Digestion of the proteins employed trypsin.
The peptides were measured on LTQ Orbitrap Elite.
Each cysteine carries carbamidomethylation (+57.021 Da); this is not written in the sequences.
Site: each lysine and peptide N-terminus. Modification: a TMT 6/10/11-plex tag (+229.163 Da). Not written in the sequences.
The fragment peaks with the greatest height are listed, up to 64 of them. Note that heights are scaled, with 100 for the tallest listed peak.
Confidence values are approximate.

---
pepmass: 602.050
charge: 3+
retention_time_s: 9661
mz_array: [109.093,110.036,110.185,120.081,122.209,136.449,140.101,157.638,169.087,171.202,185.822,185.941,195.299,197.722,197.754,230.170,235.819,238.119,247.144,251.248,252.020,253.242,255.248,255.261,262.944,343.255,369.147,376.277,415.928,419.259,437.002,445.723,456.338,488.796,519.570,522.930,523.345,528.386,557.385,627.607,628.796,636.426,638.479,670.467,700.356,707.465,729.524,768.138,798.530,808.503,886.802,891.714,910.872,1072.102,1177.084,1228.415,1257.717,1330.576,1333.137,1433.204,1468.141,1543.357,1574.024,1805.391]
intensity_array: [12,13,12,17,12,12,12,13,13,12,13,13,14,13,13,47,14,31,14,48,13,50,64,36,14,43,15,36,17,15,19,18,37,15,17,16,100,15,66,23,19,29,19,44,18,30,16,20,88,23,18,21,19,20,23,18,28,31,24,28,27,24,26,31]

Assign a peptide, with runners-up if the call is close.
* IITLAGPTTAIFK | secure, 99%

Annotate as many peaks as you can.
y2 523.345; b6 798.530; b3 557.385; cleaved tag 230.170; b4 670.467; b1 343.255; b2 456.338; y1 376.277; y4 707.465; y3 636.426; y5 808.503; immonium F 120.081

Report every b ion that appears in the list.
b1, b2, b3, b4 and b6.

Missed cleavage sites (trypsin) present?
Missed cleavages: none.